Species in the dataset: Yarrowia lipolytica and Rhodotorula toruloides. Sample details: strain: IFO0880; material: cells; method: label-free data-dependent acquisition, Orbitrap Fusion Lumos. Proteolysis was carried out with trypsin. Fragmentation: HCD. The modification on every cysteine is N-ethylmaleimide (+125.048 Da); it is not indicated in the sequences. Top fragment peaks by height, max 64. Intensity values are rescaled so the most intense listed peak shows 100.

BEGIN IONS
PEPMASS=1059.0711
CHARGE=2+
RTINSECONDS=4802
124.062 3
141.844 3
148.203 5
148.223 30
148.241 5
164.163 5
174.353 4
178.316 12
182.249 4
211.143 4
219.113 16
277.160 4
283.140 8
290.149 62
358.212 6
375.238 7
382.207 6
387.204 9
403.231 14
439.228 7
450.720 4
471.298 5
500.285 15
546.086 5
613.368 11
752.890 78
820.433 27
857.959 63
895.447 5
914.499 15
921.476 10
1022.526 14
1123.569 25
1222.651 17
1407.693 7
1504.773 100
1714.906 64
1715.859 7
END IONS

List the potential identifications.
AFALPLPGQVTTTPQGVTYR [confident, 99%]

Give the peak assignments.
y_14 1504.773
y_14^2 752.890
y_16 1714.906
y_16^2 857.959
b_3 290.149
y_7 820.433
y_10 1123.569
y_11 1222.651
b_2 219.113
b_5 500.285
y_17^2 914.499
b_4 403.231
y_9 1022.526
b_6 613.368
y_8 921.476
internal PGQ 283.140
a_4 375.238
y_3 439.228
internal PGQV 382.207
internal LP 211.143

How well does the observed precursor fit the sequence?
The calculated value is m/z 1059.0731, and the resulting error is -1.9 ppm.